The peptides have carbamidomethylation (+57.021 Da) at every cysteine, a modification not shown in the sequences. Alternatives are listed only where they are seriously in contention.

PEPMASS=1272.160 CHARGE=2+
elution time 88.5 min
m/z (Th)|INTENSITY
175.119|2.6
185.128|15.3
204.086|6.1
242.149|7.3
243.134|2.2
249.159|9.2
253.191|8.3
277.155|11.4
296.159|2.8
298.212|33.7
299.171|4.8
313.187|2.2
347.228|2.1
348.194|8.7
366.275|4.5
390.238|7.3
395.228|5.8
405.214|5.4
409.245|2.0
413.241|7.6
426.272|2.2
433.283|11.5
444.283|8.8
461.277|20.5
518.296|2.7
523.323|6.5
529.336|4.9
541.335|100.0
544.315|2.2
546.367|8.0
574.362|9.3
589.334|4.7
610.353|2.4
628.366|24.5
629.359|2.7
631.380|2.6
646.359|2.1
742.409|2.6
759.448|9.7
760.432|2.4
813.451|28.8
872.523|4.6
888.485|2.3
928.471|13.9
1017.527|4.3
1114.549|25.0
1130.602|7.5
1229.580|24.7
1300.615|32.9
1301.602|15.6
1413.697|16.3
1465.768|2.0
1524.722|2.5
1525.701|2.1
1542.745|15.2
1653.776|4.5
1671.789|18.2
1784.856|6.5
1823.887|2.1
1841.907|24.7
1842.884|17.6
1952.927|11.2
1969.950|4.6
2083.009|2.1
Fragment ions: 347.228 is y3, 444.283 is y4, 541.335 is y5, 628.366 is y6, 813.451 is y8, 928.471 is y9, 1114.549 is y10, 1229.580 is y11, 1300.615 is y12, 1413.697 is y13, 1542.745 is y14, 1671.789 is y15, 1784.856 is y16, 1841.907 is y17, 1969.950 is y18, 2083.009 is y19, 185.128 is b2, 298.212 is b3, 461.277 is b4, 574.362 is b5, 759.448 is b7, 872.523 is b8, 1130.602 is b10, 426.272 is y4-H2O, 523.323 is y5-H2O, 610.353 is y6-H2O, 1524.722 is y14-H2O, 1525.701 is y14-NH3, 1653.776 is y15-H2O, 1823.887 is y17-H2O, 1952.927 is y18-NH3, 742.409 is b7-NH3, 433.283 is a4, 546.367 is a5, 242.149 is int(IQ), 243.134 is int(LE), 249.159 is int(LY-CO), 277.155 is int(LY), 296.159 is int(PPT), 299.171 is int(IQG), 390.238 is int(LLY), 395.228 is int(PPTV), 405.214 is int(YIQ), 518.296 is int(LYIQ)
Sequence: ALLYIQGLEELADWDGQSPPTVK, very strong
Molecular formula: C116H179N27O37 | Calculated mass: 2542.2955 Da | Share of listed intensity explained: 84% | Bond coverage: 18 of 22 | From protein: Dihydropyrimidine dehydrogenase [NADP(+)] (DPMN_064055, A0A9D4CCY5) | Location: 836-858 | Protein's organism: Dreissena polymorpha | Precursor neutral mass: 2542.305 Da

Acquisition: Material from Dreissena polymorpha was analysed. Protease: trypsin. MS instrument: Q Exactive.